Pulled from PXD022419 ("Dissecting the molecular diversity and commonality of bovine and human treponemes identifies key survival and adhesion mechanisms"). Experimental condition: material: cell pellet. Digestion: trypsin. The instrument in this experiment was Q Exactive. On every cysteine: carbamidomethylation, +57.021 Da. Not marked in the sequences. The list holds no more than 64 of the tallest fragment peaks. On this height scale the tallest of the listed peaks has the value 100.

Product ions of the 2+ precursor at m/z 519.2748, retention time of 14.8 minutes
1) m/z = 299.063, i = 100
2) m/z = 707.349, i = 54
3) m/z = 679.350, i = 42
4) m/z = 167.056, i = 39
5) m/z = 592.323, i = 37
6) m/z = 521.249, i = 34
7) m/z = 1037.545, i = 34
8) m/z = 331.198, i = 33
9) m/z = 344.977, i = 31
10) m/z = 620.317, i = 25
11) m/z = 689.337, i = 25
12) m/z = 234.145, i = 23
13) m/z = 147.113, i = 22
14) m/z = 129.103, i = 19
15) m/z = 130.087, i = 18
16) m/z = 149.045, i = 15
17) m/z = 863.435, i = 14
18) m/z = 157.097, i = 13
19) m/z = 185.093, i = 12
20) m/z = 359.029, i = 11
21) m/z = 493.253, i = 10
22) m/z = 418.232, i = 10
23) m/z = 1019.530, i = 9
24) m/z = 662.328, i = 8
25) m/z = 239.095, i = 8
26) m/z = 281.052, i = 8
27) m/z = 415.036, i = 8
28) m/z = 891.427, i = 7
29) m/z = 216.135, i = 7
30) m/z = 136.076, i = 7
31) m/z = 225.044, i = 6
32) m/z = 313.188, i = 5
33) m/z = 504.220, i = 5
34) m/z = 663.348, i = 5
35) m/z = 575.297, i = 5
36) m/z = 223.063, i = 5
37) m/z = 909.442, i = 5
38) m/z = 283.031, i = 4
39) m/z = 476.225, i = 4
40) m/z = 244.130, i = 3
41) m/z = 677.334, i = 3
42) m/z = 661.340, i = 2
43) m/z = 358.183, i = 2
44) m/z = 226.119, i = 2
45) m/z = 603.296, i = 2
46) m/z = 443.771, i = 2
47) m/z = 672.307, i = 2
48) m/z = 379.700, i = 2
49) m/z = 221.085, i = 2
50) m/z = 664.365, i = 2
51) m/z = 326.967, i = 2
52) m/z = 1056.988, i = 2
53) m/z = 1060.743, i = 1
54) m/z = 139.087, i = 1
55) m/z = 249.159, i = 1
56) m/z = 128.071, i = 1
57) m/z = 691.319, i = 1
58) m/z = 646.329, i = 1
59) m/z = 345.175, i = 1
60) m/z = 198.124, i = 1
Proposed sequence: RSGGYVSPSK [0.99]
Elemental formula: C44H72N14O15 | Explained intensity: 57% | Bonds covered: 6 of 9 | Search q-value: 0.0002 | Order not shown by the fragments: R1-G4
Matched peaks:
1) m/z = 299.063, i = 100, assignment = ?
2) m/z = 707.349, i = 54, assignment = b7
3) m/z = 679.350, i = 42, assignment = a7
4) m/z = 167.056, i = 39, assignment = ?
5) m/z = 592.323, i = 37, assignment = a6
6) m/z = 521.249, i = 34, assignment = b5
7) m/z = 1037.545, i = 34, assignment = precursor
8) m/z = 331.198, i = 33, assignment = y3
9) m/z = 344.977, i = 31, assignment = ?
10) m/z = 620.317, i = 25, assignment = b6
11) m/z = 689.337, i = 25, assignment = b7-H2O
12) m/z = 234.145, i = 23, assignment = y2
13) m/z = 147.113, i = 22, assignment = y1
14) m/z = 129.103, i = 19, assignment = y1-H2O
15) m/z = 130.087, i = 18, assignment = y1-NH3
16) m/z = 149.045, i = 15, assignment = ?
17) m/z = 863.435, i = 14, assignment = y9-H2O
18) m/z = 157.097, i = 13, assignment = ?
19) m/z = 185.093, i = 12, assignment = ?
20) m/z = 359.029, i = 11, assignment = ?
21) m/z = 493.253, i = 10, assignment = a5
22) m/z = 418.232, i = 10, assignment = y4
23) m/z = 1019.530, i = 9, assignment = ?
24) m/z = 662.328, i = 8, assignment = ?
25) m/z = 239.095, i = 8, assignment = ?
26) m/z = 281.052, i = 8, assignment = ?
27) m/z = 415.036, i = 8, assignment = ?
28) m/z = 891.427, i = 7, assignment = b9
29) m/z = 216.135, i = 7, assignment = y2-H2O
30) m/z = 136.076, i = 7, assignment = Imm-Y
31) m/z = 225.044, i = 6, assignment = ?
32) m/z = 313.188, i = 5, assignment = y3-H2O
33) m/z = 504.220, i = 5, assignment = b5-NH3
34) m/z = 663.348, i = 5, assignment = ?
35) m/z = 575.297, i = 5, assignment = ?
36) m/z = 223.063, i = 5, assignment = ?
37) m/z = 909.442, i = 5, assignment = ?
38) m/z = 283.031, i = 4, assignment = ?
39) m/z = 476.225, i = 4, assignment = ?
40) m/z = 244.130, i = 3, assignment = ?
41) m/z = 677.334, i = 3, assignment = ?
42) m/z = 661.340, i = 2, assignment = ?
43) m/z = 358.183, i = 2, assignment = b4
44) m/z = 226.119, i = 2, assignment = ?
45) m/z = 603.296, i = 2, assignment = ?
46) m/z = 443.771, i = 2, assignment = ?
47) m/z = 672.307, i = 2, assignment = ?
48) m/z = 379.700, i = 2, assignment = ?
49) m/z = 221.085, i = 2, assignment = ?
50) m/z = 664.365, i = 2, assignment = ?
51) m/z = 326.967, i = 2, assignment = ?
52) m/z = 1056.988, i = 2, assignment = ?
53) m/z = 1060.743, i = 1, assignment = ?
54) m/z = 139.087, i = 1, assignment = ?
55) m/z = 249.159, i = 1, assignment = ?
56) m/z = 128.071, i = 1, assignment = ?
57) m/z = 691.319, i = 1, assignment = ?
58) m/z = 646.329, i = 1, assignment = ?
59) m/z = 345.175, i = 1, assignment = b7-H2O^2+
60) m/z = 198.124, i = 1, assignment = ?